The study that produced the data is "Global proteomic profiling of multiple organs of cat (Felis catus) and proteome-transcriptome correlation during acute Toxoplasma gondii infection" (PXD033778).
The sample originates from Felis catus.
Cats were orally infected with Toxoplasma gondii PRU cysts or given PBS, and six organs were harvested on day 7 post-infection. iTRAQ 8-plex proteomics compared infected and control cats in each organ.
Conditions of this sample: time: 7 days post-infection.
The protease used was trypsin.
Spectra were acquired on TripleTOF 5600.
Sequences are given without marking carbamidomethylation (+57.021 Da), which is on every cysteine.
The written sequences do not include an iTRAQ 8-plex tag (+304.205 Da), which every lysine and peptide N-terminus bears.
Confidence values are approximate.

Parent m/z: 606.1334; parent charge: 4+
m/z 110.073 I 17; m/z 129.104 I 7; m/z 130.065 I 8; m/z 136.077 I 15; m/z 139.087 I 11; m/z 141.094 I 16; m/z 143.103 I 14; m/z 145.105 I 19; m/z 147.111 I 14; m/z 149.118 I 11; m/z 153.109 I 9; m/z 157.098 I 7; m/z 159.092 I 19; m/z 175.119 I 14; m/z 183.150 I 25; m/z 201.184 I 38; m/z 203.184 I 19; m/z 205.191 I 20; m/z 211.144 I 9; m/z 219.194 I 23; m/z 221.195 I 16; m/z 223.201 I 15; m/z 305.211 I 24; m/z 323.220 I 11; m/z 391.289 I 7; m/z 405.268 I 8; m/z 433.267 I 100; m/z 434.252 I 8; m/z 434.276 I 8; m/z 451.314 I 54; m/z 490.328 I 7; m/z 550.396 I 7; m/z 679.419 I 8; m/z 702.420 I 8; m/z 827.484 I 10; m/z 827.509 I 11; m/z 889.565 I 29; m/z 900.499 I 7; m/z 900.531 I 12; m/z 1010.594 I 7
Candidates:
1) QPITTVVGKPIEVK | 90%
Modifications: only the fixed ones
Formula: C90[13C]21H193N26[15N]3O29
Precursor mass error: -3.7 ppm
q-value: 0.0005
From protein: Acyltransferase (MOGAT2, A0ABI7ZTX3)
Precursor neutral mass: 2420.504 Da
Annotation: 433.267: b1 | 451.314: y1 | 889.565: y5 | 305.211: whole tag | 827.484: b5-H2O | 679.419: y3 | 405.268: a1 | 550.396: y2